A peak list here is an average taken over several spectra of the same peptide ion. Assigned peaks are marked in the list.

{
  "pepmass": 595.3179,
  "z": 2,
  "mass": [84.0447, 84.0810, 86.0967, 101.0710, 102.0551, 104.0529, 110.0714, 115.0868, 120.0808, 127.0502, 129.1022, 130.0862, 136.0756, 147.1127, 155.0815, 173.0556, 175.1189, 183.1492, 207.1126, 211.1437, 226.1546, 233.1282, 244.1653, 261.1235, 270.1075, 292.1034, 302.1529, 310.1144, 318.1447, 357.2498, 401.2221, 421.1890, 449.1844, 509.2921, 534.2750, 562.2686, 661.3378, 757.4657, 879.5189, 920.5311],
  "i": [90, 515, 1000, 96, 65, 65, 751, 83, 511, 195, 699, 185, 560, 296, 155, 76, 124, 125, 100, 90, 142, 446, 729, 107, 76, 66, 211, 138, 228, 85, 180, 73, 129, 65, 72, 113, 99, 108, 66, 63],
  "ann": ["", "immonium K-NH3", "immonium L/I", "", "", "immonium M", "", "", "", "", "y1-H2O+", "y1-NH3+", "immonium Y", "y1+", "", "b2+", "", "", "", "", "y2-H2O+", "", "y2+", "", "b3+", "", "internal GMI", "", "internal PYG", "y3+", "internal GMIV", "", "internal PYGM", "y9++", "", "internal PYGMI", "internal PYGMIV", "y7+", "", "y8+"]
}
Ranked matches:
#1 GDPYGMIVIPK - 99%
Chemical formula: C55H88N12O15S
Calculated monoisotopic mass: 1188.6213 Da
Share of listed intensity explained: 63%
Bonds covered: 6 of 10
Order not shown by the fragments: G1-D2, G5-V8

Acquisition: organism=Escherichia coli. Note that fragmentation was by HCD.